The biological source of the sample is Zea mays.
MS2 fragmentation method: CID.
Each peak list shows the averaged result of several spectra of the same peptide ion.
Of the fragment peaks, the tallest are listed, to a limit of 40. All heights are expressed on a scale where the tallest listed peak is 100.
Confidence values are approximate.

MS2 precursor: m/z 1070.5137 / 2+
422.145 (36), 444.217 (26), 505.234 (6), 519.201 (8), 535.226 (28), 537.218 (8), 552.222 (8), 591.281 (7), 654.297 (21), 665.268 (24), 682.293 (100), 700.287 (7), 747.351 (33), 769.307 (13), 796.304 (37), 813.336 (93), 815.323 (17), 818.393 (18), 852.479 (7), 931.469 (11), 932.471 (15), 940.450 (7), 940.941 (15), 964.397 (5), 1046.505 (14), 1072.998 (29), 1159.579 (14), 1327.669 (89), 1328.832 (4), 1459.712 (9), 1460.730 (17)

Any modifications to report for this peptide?
Yes. To be listed: carbamidomethylation on C3.

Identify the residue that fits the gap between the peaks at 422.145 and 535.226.
The residue matching the gap of 113.081 is leucine or isoleucine (L/I), residue mass 113.084.

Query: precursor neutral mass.
Multiplying (m/z − 1.00728) by 2 gives a neutral mass of 2139.013 Da.

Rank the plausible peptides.
NFC[Carbamidomethyl]LFMPALDLAGGTLDER
Posterior probability: 99%
Not ruled out: none

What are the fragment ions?
747.351 y7; 818.393 y8; 931.469 y9; 1046.505 y10; 1159.579 y11; 1327.669 y13; 422.145 b3; 535.226 b4; 682.293 b5; 813.336 b6; 665.268 b5-NH3; 796.304 b6-NH3; 964.397 b8-NH3; 654.297 a5; 552.222 internal C[Carbamidomethyl]LFM

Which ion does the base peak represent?
m/z 682.293, ion b5, the first 5 residues (NFCLF), charge 1+.

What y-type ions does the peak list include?
y7, y8, y9, y10, y11 and y13.

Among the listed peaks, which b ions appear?
b3, b4, b5 and b6.